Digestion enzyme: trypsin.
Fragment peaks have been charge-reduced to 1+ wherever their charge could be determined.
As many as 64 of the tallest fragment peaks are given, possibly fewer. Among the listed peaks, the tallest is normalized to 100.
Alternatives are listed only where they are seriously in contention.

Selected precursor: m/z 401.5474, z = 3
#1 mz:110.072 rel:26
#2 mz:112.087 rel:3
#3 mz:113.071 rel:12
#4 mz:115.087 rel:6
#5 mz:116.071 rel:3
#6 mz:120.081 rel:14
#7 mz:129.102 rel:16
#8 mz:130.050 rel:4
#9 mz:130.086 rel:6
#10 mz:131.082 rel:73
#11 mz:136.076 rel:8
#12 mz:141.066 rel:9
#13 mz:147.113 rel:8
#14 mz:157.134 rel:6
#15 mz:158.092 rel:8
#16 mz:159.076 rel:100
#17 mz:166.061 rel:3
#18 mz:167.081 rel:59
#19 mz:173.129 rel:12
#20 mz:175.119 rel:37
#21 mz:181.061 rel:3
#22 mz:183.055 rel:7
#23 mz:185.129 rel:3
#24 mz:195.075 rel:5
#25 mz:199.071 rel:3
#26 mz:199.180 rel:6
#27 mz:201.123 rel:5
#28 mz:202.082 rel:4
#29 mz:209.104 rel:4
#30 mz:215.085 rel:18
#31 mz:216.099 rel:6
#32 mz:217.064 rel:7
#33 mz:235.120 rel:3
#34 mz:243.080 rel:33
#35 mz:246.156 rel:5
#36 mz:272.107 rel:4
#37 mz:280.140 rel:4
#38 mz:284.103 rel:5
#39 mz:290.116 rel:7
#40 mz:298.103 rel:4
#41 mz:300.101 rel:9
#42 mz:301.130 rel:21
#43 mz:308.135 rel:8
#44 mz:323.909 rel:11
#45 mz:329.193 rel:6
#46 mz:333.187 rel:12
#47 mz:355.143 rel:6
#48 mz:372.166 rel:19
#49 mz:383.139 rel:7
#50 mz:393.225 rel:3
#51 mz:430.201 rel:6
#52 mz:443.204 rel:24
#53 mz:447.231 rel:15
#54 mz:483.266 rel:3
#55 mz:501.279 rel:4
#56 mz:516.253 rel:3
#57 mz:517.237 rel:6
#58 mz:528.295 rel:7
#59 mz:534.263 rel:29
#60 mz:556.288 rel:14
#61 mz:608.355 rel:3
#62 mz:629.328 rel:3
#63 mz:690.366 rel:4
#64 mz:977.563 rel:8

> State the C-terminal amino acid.
Arginine [R].

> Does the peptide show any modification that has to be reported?
No, none to report.

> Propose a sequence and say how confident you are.
- YHAAILSNSAR - 99%

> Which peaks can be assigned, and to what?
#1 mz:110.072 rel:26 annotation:imm. H
#2 mz:112.087 rel:3 annotation:imm. R-NH3
#3 mz:113.071 rel:12 annotation:n/a
#4 mz:115.087 rel:6 annotation:n/a
#5 mz:116.071 rel:3 annotation:n/a
#6 mz:120.081 rel:14 annotation:n/a
#7 mz:129.102 rel:16 annotation:n/a
#8 mz:130.050 rel:4 annotation:n/a
#9 mz:130.086 rel:6 annotation:n/a
#10 mz:131.082 rel:73 annotation:n/a
#11 mz:136.076 rel:8 annotation:imm. Y
#12 mz:141.066 rel:9 annotation:n/a
#13 mz:147.113 rel:8 annotation:n/a
#14 mz:157.134 rel:6 annotation:n/a
#15 mz:158.092 rel:8 annotation:y1-NH3
#16 mz:159.076 rel:100 annotation:n/a
#17 mz:166.061 rel:3 annotation:n/a
#18 mz:167.081 rel:59 annotation:n/a
#19 mz:173.129 rel:12 annotation:n/a
#20 mz:175.119 rel:37 annotation:y1
#21 mz:181.061 rel:3 annotation:n/a
#22 mz:183.055 rel:7 annotation:n/a
#23 mz:185.129 rel:3 annotation:n/a
#24 mz:195.075 rel:5 annotation:n/a
#25 mz:199.071 rel:3 annotation:n/a
#26 mz:199.180 rel:6 annotation:n/a
#27 mz:201.123 rel:5 annotation:n/a
#28 mz:202.082 rel:4 annotation:n/a
#29 mz:209.104 rel:4 annotation:n/a
#30 mz:215.085 rel:18 annotation:n/a
#31 mz:216.099 rel:6 annotation:n/a
#32 mz:217.064 rel:7 annotation:n/a
#33 mz:235.120 rel:3 annotation:n/a
#34 mz:243.080 rel:33 annotation:n/a
#35 mz:246.156 rel:5 annotation:y2
#36 mz:272.107 rel:4 annotation:n/a
#37 mz:280.140 rel:4 annotation:HAA internal
#38 mz:284.103 rel:5 annotation:n/a
#39 mz:290.116 rel:7 annotation:n/a
#40 mz:298.103 rel:4 annotation:n/a
#41 mz:300.101 rel:9 annotation:n/a
#42 mz:301.130 rel:21 annotation:b2
#43 mz:308.135 rel:8 annotation:n/a
#44 mz:323.909 rel:11 annotation:n/a
#45 mz:329.193 rel:6 annotation:n/a
#46 mz:333.187 rel:12 annotation:y3
#47 mz:355.143 rel:6 annotation:n/a
#48 mz:372.166 rel:19 annotation:b3
#49 mz:383.139 rel:7 annotation:n/a
#50 mz:393.225 rel:3 annotation:HAAI internal
#51 mz:430.201 rel:6 annotation:y4-NH3
#52 mz:443.204 rel:24 annotation:b4
#53 mz:447.231 rel:15 annotation:y4
#54 mz:483.266 rel:3 annotation:n/a
#55 mz:501.279 rel:4 annotation:n/a
#56 mz:516.253 rel:3 annotation:y5-H2O
#57 mz:517.237 rel:6 annotation:y5-NH3
#58 mz:528.295 rel:7 annotation:a5
#59 mz:534.263 rel:29 annotation:y5
#60 mz:556.288 rel:14 annotation:b5
#61 mz:608.355 rel:3 annotation:n/a
#62 mz:629.328 rel:3 annotation:n/a
#63 mz:690.366 rel:4 annotation:n/a
#64 mz:977.563 rel:8 annotation:n/a

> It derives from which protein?
Probable aminopeptidase NPEPL1 isoform X1 (LOC118277556, A0A9R0DR62, Spodoptera frugiperda), residues 433 to 443; number of other genes with the same peptide: 1.

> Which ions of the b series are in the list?
b2, b3, b4 and b5.